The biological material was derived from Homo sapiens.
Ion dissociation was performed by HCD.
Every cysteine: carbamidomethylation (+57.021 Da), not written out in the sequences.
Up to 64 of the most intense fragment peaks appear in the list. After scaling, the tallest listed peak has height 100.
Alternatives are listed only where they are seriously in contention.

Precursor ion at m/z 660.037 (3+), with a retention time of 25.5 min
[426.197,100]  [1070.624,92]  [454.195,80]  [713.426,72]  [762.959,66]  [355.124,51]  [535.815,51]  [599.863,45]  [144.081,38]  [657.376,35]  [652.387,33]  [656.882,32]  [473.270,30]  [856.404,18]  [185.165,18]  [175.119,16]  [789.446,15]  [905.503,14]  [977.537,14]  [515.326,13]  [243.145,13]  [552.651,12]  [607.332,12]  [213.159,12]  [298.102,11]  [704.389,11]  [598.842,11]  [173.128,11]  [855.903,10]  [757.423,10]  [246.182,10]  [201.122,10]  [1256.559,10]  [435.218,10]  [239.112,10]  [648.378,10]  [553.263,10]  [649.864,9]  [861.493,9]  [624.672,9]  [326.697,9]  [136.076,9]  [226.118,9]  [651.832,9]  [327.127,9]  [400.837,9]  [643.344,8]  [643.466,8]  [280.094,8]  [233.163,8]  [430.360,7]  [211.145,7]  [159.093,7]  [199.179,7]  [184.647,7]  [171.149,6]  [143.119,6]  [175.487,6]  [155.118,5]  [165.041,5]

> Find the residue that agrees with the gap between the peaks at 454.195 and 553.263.
Difference 99.068, in line with valine (V) (residue mass 99.068).

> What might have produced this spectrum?
[Gln->pyro-Glu]-QEGGVVINKPIAHHLLNR (high)

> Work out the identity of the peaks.
175.119 y1, 185.165 internal VI-CO, 211.145 internal PI, 213.159 internal VI, 243.145 internal NK, 280.094 b3-H2O, 298.102 b3, 326.697 y5++, 327.127 a4, 355.124 b4, 426.197 a5, 454.195 b5, 515.326 y4, 535.815 y9++, 553.263 b6, 599.863 y10++, 648.378 y11-NH3++, 652.387 y5, 656.882 y11++, 713.426 y12++, 762.959 y13++, 789.446 y6, 1070.624 y9

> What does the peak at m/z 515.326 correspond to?
The ion observed at m/z 515.326 is y4. It represents the last 4 residues (LLNR), charge 1+.

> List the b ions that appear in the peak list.
b3, b4, b5 and b6.